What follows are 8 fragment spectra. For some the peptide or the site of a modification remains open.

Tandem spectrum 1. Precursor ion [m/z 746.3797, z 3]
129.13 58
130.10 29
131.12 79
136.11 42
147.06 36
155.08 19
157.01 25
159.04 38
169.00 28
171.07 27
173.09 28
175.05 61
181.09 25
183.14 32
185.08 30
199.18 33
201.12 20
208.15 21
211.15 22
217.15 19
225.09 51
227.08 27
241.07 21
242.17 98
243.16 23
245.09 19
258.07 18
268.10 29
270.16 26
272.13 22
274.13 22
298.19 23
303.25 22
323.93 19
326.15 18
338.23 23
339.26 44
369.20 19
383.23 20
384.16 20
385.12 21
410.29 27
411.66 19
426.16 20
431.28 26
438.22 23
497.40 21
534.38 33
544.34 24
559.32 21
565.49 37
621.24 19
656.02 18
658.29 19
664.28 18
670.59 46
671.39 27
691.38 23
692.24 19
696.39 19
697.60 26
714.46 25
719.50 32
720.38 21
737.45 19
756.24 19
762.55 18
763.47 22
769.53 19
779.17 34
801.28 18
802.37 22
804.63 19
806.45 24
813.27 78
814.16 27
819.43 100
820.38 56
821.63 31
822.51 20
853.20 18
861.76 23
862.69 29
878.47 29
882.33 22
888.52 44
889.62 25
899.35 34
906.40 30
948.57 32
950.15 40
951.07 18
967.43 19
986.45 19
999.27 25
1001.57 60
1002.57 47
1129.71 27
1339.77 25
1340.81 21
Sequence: LQTGDPTSPIKLS(+79.97)PTSPVYR
Conf.: 85%
Also possible: LQTGDPTSPIKLSPTS(+79.97)PVYR, 5%
Theoretical neutral mass: 2236.1141 Da | Measured neutral mass: 2236.117 Da
Ion assignments (first sequence): 175.05 = y1 | 338.23 = y2 | 534.38 = y4 | 621.24 = y5 | 819.43 = y7 | 986.45 = y8 | 719.50 = y12++ | 242.17 = b2 | 888.52 = y8-H3PO4 | 1001.57 = y9-H3PO4 | 565.49 = y10-H3PO4++ | 1339.77 = y12-H3PO4 | 326.15 = b3-NH3 | 383.23 = b4-NH3 | 696.39 = b7-NH3 | 410.29 = y7++ or y10+++ | 670.59 = y12-H3PO4++ or y11++ | 813.27 = y14++ or y15-H3PO4++ | 136.11 = imm(Y) | 820.38 = y7 13C | 889.62 = y8-H3PO4 13C | 1002.57 = y9-H3PO4 13C

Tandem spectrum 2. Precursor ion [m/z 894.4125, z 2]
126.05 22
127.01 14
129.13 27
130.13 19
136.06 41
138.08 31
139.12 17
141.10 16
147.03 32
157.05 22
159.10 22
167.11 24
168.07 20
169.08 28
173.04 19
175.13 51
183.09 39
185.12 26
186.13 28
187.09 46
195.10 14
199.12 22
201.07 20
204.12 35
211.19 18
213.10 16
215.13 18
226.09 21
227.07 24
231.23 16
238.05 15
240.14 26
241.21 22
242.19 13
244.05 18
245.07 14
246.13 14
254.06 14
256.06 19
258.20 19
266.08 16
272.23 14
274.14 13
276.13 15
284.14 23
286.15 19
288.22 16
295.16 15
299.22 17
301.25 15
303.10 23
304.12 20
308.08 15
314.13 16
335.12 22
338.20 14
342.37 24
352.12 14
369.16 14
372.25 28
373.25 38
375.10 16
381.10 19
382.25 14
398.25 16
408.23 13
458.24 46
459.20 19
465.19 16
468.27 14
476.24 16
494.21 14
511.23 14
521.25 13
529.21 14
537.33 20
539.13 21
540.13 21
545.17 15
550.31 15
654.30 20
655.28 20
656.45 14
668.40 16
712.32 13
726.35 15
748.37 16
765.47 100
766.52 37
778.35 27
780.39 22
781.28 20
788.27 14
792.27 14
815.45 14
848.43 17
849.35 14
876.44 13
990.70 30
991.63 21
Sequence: DAVTEDS(+79.97)PQPPLPSVR
Conf.: 70%
Also possible: DAVT(+79.97)EDSPQPPLPSVR, 25%
Measured neutral mass: 1786.810 Da
Ion assignments (first sequence): 175.13 = y1 | 274.14 = y2 | 458.24 = y4 | 668.40 = y6 | 765.47 = y7 | 187.09 = b2 | 286.15 = b3 | 169.08 = b2-H2O | 369.16 = b4-H2O | 159.10 = a2 | 258.20 = a3 | 459.20 = y4 13C | 766.52 = y7 13C

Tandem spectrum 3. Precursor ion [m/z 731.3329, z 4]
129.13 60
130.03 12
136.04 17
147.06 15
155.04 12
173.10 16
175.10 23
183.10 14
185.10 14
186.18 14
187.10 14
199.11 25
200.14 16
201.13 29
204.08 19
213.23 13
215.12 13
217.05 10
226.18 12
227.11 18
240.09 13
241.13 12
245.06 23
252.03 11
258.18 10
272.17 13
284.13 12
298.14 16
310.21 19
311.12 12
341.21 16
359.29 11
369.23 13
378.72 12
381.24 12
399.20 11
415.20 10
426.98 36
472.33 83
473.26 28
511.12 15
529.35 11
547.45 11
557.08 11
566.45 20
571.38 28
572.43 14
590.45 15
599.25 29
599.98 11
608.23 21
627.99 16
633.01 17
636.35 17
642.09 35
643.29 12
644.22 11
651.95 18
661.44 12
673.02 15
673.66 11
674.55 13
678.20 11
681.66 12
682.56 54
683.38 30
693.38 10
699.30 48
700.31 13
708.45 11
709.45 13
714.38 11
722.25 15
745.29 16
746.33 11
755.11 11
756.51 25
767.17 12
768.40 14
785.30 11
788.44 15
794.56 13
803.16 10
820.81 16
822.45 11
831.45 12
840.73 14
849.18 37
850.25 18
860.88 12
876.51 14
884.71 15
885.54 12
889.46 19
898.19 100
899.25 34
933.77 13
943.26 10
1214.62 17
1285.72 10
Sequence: EDAEEQTVKPGPEEAMS(+79.97)EEGKVPLSR
Conf.: 99%
Theoretical neutral mass: 2921.3002 Da | Measured neutral mass: 2921.302 Da
Ion assignments: 175.10 = y1 | 472.33 = y4 | 571.38 = y5 | 699.30 = y6 | 756.51 = y7 | 885.54 = y8 | 245.06 = b2 | 1214.62 = y11-H3PO4 | 1285.72 = y12-H3PO4 | 227.11 = b2-H2O | 298.14 = b3-H2O | 217.05 = a2 | 898.19 = y16++ or y17-H3PO4++ | 473.26 = y4 13C | 572.43 = y5 13C | 700.31 = y6 13C

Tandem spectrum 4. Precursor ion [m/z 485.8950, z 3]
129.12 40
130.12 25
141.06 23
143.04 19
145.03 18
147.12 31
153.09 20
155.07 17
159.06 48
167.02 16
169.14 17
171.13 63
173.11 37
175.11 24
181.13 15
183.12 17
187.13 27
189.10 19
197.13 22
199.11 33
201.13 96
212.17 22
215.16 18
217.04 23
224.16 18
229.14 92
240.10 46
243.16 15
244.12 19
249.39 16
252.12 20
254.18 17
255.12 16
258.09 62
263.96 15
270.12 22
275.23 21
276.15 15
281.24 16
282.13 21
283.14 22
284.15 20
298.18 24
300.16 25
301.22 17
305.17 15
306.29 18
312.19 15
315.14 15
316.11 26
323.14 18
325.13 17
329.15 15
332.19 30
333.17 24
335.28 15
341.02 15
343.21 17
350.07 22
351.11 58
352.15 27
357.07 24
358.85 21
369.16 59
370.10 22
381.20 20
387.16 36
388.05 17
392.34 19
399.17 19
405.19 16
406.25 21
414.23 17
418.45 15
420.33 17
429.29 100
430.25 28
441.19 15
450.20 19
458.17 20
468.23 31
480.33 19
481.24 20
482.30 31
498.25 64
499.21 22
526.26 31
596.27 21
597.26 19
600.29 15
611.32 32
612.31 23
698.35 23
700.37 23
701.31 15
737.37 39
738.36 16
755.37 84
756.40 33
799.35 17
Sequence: VESTSVGSIS(+79.97)PGGAK
Conf.: 55%
Also possible: VESTS(+79.97)VGSISPGGAK, 15%; VES(+79.97)TSVGSISPGGAK, 15%; VEST(+79.97)SVGSISPGGAK, 10%
Measured neutral mass: 1454.663 Da
Ion assignments (first sequence): 147.12 = y1 | 275.23 = y3 | 332.19 = y4 | 429.29 = y5 | 596.27 = y6 | 229.14 = b2 | 316.11 = b3 | 129.12 = y1-H2O | 498.25 = y6-H3PO4 | 201.13 = a2 | 399.17 = b4-H2O or y8++ | 430.25 = y5 13C | 499.21 = y6-H3PO4 13C

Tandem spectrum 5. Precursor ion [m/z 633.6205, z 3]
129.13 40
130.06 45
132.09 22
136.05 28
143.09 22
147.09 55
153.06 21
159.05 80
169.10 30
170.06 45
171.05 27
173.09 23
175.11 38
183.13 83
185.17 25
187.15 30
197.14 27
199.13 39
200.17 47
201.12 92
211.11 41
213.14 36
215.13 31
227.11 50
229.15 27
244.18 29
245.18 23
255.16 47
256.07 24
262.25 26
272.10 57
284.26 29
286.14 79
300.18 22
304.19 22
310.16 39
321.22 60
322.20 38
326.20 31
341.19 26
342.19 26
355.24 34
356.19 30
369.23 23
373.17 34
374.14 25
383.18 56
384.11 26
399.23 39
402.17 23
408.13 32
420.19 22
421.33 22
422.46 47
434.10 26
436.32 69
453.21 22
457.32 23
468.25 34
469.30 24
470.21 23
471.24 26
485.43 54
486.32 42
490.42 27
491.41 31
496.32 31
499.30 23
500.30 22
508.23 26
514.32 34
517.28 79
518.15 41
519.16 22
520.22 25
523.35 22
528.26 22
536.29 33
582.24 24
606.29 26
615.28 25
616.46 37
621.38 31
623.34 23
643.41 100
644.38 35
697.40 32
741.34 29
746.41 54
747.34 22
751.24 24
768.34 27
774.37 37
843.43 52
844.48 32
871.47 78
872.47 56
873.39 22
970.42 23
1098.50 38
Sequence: EVDGLLTSDPMGS(+79.97)PVSSK
Conf.: 99%
Theoretical neutral mass: 1897.8380 Da | Measured neutral mass: 1897.840 Da
Ion assignments: 147.09 = y1 | 321.22 = y3 | 420.19 = y4 | 517.28 = y5 | 741.34 = y7 | 485.43 = y9++ | 229.15 = b2 | 129.13 = y1-H2O | 304.19 = y3-NH3 | 402.17 = y4-H2O | 499.30 = y5-H2O | 774.37 = y8-H3PO4 | 201.12 = a2 | 514.32 = b5 or b10++

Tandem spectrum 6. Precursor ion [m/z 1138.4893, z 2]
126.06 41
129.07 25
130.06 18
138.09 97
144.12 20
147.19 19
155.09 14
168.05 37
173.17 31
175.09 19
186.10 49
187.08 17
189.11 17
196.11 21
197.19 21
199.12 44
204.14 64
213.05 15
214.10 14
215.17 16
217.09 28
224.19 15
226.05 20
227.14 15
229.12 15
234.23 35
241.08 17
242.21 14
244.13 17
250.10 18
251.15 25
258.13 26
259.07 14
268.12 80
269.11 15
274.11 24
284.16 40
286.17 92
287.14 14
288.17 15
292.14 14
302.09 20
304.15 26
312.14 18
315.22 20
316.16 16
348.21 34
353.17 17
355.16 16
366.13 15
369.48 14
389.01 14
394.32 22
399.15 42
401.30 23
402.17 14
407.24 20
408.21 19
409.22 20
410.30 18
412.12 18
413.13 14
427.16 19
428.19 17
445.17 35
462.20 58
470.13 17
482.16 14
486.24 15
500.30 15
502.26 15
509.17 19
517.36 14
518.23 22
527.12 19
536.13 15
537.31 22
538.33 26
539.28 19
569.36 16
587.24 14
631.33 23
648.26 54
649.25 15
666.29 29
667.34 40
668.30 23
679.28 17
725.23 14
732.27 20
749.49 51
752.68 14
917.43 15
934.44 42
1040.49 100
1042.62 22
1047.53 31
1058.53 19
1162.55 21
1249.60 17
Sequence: DTSLTSGS(+79.97)PTSDLGQTWNNSK
Conf.: 45%
Also possible: DTSLTS(+79.97)GSPTSDLGQTWNNSK, 35%; DTSLT(+79.97)SGSPTSDLGQTWNNSK, 10%
Measured neutral mass: 2274.964 Da
Ion assignments (first sequence): 147.19 = y1 | 234.23 = y2 | 348.21 = y3 | 462.20 = y4 | 648.26 = y5 | 749.49 = y6 | 934.44 = y8 | 1047.53 = y9 | 1162.55 = y10 | 1249.60 = y11 | 217.09 = b2 | 304.15 = b3 | 518.23 = b5 | 129.07 = y1-H2O | 445.17 = y4-NH3 | 631.33 = y5-NH3 | 917.43 = y8-NH3 | 199.12 = b2-H2O | 286.17 = b3-H2O | 399.15 = b4-H2O | 500.30 = b5-H2O | 587.24 = b6-H2O | 189.11 = a2 | 649.25 = y5 13C

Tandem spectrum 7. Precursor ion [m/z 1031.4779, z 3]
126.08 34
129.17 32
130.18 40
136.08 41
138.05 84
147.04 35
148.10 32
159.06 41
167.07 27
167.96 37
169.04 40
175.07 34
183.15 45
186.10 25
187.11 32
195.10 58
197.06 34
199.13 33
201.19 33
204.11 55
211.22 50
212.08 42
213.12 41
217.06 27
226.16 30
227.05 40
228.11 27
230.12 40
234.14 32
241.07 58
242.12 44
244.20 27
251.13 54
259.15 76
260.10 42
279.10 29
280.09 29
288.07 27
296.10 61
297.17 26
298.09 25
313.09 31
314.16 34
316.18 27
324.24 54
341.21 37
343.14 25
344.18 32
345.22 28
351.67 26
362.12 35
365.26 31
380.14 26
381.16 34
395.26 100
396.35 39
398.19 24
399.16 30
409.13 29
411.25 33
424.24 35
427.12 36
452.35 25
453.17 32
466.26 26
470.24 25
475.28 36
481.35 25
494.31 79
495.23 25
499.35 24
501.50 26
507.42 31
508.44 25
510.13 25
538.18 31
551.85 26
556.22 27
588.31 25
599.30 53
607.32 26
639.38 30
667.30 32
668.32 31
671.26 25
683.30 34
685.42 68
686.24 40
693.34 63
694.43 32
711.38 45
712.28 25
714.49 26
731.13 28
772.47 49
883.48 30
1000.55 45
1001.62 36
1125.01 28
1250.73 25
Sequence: not identified
Measured neutral mass: 3091.412 Da

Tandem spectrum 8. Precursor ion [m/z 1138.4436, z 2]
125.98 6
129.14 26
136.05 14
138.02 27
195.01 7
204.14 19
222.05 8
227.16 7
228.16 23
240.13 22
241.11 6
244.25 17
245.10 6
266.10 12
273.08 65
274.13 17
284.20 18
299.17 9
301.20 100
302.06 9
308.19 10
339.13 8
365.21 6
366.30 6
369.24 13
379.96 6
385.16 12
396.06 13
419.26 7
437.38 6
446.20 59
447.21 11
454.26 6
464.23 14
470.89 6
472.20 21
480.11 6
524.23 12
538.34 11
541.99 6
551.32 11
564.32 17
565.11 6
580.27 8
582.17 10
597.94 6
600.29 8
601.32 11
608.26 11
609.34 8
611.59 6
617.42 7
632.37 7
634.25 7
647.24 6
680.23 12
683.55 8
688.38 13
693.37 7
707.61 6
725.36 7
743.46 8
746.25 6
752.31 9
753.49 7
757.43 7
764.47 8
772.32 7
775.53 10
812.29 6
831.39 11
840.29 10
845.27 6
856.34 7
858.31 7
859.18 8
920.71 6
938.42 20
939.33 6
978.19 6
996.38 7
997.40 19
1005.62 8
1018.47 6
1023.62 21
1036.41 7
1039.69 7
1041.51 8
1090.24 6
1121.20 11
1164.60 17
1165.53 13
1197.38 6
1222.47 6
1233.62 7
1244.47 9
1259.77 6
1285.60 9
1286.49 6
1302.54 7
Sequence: HYYSGYSSS(+79.97)PEYSSESTHK
Conf.: 70%
Also possible: HYYSGYSS(+79.97)SPEYSSESTHK, 20%
Measured neutral mass: 2274.873 Da
Ion assignments (first sequence): 284.20 = y2 | 385.16 = y3 | 472.20 = y4 | 601.32 = y5 | 688.38 = y6 | 775.53 = y7 | 938.42 = y8 | 1164.60 = y10 | 301.20 = b2 | 464.23 = b3 | 551.32 = b4 | 608.26 = b5 | 858.31 = b7 | 129.14 = y1-H2O | 266.10 = y2-H2O | 454.26 = y4-H2O | 757.43 = y7-H2O | 1233.62 = y11-H3PO4 | 617.42 = y11-H3PO4++ | 446.20 = b3-H2O | 840.29 = b7-H2O | 273.08 = a2 | 580.27 = a5 | 136.05 = imm(Y) | 447.21 = b3-H2O 13C | 939.33 = y8 13C | 1165.53 = y10 13C

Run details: Sample species: Mus musculus. Run on Orbitrap Fusion Lumos. Expect fragment mass errors of up to 0.5 m/z.